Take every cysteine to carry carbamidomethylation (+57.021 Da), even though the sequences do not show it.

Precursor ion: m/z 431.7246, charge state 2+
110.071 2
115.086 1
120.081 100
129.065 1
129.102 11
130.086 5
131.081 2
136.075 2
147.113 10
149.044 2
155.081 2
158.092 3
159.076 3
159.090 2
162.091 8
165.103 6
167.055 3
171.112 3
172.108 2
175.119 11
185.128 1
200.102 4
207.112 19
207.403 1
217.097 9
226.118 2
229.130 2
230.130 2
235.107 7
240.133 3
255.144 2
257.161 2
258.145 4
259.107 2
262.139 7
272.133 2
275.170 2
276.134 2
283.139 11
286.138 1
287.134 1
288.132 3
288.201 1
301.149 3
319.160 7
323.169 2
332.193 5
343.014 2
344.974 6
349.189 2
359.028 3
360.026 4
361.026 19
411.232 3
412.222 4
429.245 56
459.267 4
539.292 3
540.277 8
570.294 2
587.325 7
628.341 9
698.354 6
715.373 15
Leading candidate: FSAQPGQK - very strong
Mass error: +0.2 ppm; Share of listed intensity explained: 68%; Backbone bonds with an ion: 6 of 7; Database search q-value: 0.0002
Peak assignments: 120.081 Imm-F; 129.102 y1-H2O; 130.086 y1-NH3; 131.081 SA-CO internal; 147.113 y1; 155.081 PG internal; 159.076 SA internal; 172.108 AQ-CO internal; 200.102 AQ internal; 207.112 a2; 217.097 b2-H2O; 226.118 QP internal; 235.107 b2; 257.161 y2-H2O; 258.145 y2-NH3; 275.170 y2; 283.139 QPG internal; 287.134 SAQ internal; 288.132 b3-H2O; 332.193 y3; 411.232 y4-H2O; 412.222 y4-NH3; 429.245 y4; 540.277 y5-NH3; 628.341 y6; 715.373 y7

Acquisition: Protein cleavage by trypsin. Which instrument and fragmentation? Q Exactive and HCD.